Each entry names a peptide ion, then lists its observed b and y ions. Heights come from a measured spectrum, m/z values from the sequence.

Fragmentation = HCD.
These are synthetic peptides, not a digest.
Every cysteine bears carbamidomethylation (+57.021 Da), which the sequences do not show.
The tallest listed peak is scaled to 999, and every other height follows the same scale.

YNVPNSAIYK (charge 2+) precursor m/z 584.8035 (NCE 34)
147.113 109 y1
278.114 999 b2
310.176 80 y2
377.182 40 b3
396.716 66 y7^2
423.260 54 y3
494.297 28 y4
581.329 55 y5
695.372 87 y6
792.425 723 y7
859.431 14 b8
891.493 125 y8
1005.536 35 y9

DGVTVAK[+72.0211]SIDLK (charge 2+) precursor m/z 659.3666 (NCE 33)
147.113 271 y1
173.056 129 b2
260.197 307 y2
272.124 432 b3
373.172 215 b4
375.224 208 y3
423.750 22 y7^2
472.240 14 b5
473.284 35 y8^2
488.308 99 y4
523.808 20 y9^2
543.277 13 b6
575.340 315 y5
743.393 14 b7
775.456 296 y6
846.493 999 y7
945.562 407 y8
1046.609 638 y9

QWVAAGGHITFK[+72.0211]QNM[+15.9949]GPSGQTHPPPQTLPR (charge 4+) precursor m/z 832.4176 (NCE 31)
175.119 341 y1
272.172 204 y2
315.145 308 b2
356.211 164 y6^2
404.737 268 y7^2
414.214 140 b3
453.264 290 y8^2
486.303 19 y4
511.264 192 b10^2
521.793 57 y9^2
556.288 35 b5
572.317 14 y10^2
670.331 12 b7
684.857 47 b12^2
711.415 117 y6
720.360 73 y19^3
756.900 162 y14^2
762.364 41 b21^3
785.410 283 y15^2
808.468 263 y7
858.928 166 y16^2
879.425 80 b15^2
905.454 109 y24^3
905.520 999 y8
907.936 8 b16^2
915.949 389 y17^2
948.140 105 y26^3
956.462 45 b17^2
981.472 11 b27^3
1004.842 74 y28^3
1042.579 90 y9
1080.037 181 y19^2
1143.627 57 y10
1153.571 87 y20^2
1204.095 346 y21^2
1260.637 37 y22^2
1308.624 27 b24^2
1368.706 11 b12